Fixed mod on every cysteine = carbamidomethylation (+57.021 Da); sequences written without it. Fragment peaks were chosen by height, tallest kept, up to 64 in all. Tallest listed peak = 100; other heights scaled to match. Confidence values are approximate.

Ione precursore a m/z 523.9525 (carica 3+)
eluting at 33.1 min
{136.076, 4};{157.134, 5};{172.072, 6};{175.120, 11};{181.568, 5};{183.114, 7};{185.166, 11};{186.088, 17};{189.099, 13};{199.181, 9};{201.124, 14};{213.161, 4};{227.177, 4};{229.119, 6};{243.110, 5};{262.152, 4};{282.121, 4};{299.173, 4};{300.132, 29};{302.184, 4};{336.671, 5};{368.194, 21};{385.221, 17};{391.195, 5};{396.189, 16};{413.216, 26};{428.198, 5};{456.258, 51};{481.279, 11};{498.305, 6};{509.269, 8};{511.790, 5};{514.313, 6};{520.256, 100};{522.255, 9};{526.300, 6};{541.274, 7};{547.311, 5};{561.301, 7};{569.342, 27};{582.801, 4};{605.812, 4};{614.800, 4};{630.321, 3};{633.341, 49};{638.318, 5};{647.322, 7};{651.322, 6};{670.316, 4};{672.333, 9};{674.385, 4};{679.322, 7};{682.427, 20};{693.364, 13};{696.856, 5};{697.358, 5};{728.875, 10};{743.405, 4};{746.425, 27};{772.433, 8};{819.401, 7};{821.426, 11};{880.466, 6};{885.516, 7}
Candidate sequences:
1) LAYEAHLK[Acetyl]EQK[Acetyl]R | strong
Elemental formula: C70H112N20O21 | Mass error: +2.9 ppm | Cleavages seen: 7 of 11 | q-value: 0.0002 | Source protein: Large ribosomal subunit protein uL22m (MRPL22, P53881) | Position in protein: 277-288 | Neutral mass: 1568.836 Da
Matched peaks: 456.258 y3-NH3, 693.364 y10++, 175.120 y1, 728.875 y11++, 772.433 y5, 885.516 y6, 547.311 y8++, 511.790 y7++, 157.134 a2, 136.076 imm. Y

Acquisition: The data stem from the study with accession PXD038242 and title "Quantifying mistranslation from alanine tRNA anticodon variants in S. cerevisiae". Sample from Saccharomyces cerevisiae. Experimental condition: material: cells; medium: medium lacking leucine and uracil. Proteolysis was carried out with trypsin. For these measurements the instrument was Orbitrap Eclipse and fragmentation was done by HCD.